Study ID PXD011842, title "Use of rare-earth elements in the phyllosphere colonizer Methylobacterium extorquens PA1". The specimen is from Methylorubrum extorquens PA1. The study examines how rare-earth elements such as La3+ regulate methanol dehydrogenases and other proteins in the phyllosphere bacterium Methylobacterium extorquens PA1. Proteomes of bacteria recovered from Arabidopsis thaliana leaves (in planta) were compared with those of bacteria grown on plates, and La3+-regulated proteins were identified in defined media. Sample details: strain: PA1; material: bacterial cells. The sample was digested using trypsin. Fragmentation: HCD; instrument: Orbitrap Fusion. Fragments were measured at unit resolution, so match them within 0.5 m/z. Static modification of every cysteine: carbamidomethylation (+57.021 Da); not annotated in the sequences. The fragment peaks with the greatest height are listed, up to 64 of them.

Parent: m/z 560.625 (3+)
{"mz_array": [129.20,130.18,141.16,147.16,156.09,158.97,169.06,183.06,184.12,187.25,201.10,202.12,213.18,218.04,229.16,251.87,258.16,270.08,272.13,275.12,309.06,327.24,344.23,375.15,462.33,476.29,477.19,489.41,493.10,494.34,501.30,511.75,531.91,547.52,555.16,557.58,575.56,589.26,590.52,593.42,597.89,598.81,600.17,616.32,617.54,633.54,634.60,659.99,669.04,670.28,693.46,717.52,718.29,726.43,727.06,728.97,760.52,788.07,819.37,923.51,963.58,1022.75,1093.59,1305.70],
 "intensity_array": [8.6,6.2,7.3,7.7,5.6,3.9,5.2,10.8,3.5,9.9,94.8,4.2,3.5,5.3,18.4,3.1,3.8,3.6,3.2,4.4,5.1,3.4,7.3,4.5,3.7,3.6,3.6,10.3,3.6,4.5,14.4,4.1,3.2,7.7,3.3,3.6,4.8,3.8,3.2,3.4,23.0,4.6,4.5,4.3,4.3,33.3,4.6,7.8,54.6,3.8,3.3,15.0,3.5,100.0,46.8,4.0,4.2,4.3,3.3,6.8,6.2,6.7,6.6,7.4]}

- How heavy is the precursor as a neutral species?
  M = (m/z − 1.00728) × 3 = 1678.853 Da.

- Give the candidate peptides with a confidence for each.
  DLDAATAVYRDTLGAK
Confidence in the match: 99%

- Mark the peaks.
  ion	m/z
y1-H2O	129.20
y1	147.16
a2	201.10
b2	229.16
y3-NH3	258.16
y3	275.12
b3	344.23
y8++	462.33
y5	489.41
y9++	511.75
y10++	547.52
y11++	597.89
y12++	633.54
y13++	669.04
y14-H2O++	717.52
y14++	726.43
y7	760.52
y8	923.51
y9	1022.75
y10	1093.59

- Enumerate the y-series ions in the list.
  y1, y3, y5, y7, y8, y9, y10, y11, y12, y13 and y14.

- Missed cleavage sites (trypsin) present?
  1: after R10.